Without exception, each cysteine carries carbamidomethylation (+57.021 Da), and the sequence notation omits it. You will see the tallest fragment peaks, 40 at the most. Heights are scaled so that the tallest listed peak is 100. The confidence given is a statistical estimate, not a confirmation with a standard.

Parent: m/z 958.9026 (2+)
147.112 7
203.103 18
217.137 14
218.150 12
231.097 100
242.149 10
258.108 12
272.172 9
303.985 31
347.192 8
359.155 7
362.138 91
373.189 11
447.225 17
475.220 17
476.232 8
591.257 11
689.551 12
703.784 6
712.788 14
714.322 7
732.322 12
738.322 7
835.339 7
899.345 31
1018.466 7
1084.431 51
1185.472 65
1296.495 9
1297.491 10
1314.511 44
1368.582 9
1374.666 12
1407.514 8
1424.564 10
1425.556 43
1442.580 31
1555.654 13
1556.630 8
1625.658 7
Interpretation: TEMIQETGQ[Deamidated]CFDEEAK
Confidence: 0.75
Alternatives: something else - 0.25
Assigned peaks: 147.11 -> y1, 203.10 -> a2, 218.15 -> y2, 231.10 -> b2, 242.15 -> int IQ, 258.11 -> int QE, 347.19 -> y3, 359.16 -> int QET, 362.14 -> b3, 373.19 -> int MIQ, 447.23 -> a4, 475.22 -> b4, 476.23 -> y4, 591.26 -> y5, 712.79 -> y12-H2O++, 714.32 -> b6-H2O, 732.32 -> b6, 738.32 -> y6, 835.34 -> y14-NH3++, 1084.43 -> y9, 1185.47 -> y10, 1296.50 -> y11-H2O, 1297.49 -> y11-NH3, 1314.51 -> y11, 1424.56 -> y12-H2O, 1425.56 -> y12-NH3, 1442.58 -> y12, 1555.65 -> y13

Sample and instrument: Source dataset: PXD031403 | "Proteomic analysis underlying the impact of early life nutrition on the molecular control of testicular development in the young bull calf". organism=Bos taurus. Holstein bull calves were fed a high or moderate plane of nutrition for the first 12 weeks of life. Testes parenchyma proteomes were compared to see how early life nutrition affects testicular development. Conditions of this sample: material: testes parenchyma. Digestion enzyme: trypsin. MS instrument: Q Exactive | fragmentation: HCD.